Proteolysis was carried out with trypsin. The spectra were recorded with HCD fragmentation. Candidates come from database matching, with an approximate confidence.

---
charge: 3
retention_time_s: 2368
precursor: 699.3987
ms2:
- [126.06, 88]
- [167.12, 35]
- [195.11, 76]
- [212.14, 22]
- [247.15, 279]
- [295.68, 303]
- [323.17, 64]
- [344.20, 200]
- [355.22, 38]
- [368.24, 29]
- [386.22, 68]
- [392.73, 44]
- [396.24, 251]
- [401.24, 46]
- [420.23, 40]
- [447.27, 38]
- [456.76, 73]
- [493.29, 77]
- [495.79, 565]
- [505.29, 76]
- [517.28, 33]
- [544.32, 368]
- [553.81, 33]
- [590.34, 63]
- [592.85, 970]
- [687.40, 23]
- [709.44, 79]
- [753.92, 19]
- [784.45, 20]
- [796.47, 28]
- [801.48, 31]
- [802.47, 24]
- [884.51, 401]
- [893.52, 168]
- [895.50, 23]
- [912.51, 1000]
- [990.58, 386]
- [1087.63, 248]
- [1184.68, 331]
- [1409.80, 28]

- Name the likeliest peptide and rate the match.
  1. RAPAPPPPQPPPPSPLIPNR (firm)

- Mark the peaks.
  internal PP-CO = 167.12, internal PP = 195.11, b5 2+ = 247.15, b6 2+ = 295.68, internal PPQ = 323.17, b7 2+ = 344.20, y6 2+ = 355.22, a4 = 368.24, y3 = 386.22, b8 2+ = 392.73, b4 = 396.24, internal PPPQ = 420.23, y8 2+ = 447.27, b9 2+ = 456.76, b5 = 493.29, y9 2+ = 495.79, b10 2+ = 505.29, internal PPPPQ = 517.28, y10 2+ = 544.32, b11 2+ = 553.81, b6 = 590.34, y11 2+ = 592.85, b7 = 687.40, y6 = 709.44, y14 2+ = 753.92, b8 = 784.45, y7 = 796.47, a9 = 884.51, y8 = 893.52, b9 = 912.51, y9 = 990.58, y10 = 1087.63, y11 = 1184.68, y13 = 1409.80

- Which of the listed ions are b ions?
  b4, b5, b6, b7, b8, b9, b10 and b11.

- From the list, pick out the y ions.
  y3, y6, y7, y8, y9, y10, y11, y13 and y14.

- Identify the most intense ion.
  The m/z 912.51 peak is b9, meaning the first 9 residues (RAPAPPPPQ), charge 1+.